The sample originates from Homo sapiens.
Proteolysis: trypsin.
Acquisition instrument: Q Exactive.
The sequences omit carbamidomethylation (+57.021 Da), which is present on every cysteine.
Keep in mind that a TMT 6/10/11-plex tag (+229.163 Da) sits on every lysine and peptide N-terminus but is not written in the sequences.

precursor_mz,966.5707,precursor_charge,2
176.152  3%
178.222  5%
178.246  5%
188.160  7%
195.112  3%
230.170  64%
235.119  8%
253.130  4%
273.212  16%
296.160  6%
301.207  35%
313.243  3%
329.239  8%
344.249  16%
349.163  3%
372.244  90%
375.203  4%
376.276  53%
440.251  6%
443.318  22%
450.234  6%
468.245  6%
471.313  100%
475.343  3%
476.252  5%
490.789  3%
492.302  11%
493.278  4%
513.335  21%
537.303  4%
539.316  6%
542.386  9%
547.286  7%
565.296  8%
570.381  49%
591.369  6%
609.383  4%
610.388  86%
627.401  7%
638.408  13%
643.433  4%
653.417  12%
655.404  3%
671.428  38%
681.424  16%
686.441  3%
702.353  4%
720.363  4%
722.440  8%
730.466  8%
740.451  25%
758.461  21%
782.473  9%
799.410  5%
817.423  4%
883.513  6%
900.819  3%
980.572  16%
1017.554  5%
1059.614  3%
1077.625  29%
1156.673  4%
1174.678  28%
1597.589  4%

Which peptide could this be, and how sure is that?
AAVVTSPPPTTAPHK
Confidence: 99%

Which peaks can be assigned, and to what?
376.276 -> y1 +K | 513.335 -> y2 +H | 610.388 -> y3 +P | 681.424 -> y4 +A | 782.473 -> y5 +T | 883.513 -> y6 +T | 980.572 -> y7 +P | 490.789 -> y7^2 | 1077.625 -> y8 +P | 539.316 -> y8^2 | 1174.678 -> y9 +P | 301.207 -> b1 +A | 372.244 -> b2 +A | 471.313 -> b3 +V | 570.381 -> b4 +V | 671.428 -> b5 +T | 758.461 -> b6 +S | 1059.614 -> y8-H2O | 1156.673 -> y9-H2O | 653.417 -> b5-H2O | 740.451 -> b6-H2O | 273.212 -> a1 | 344.249 -> a2 | 443.318 -> a3 | 542.386 -> a4 | 643.433 -> a5 | 730.466 -> a6 | 195.112 -> internal PP | 235.119 -> internal PH | 296.160 -> internal PPT | 468.245 -> internal PPTTA | 565.296 -> internal PPPTTA | 230.170 -> cleaved tag

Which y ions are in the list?
y1, y2, y3, y4, y5, y6, y7, y8 and y9.

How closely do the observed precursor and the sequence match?
The mass error is +1.2 ppm, as the calculated m/z is 966.5696.

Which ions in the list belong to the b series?
b1, b2, b3, b4, b5 and b6.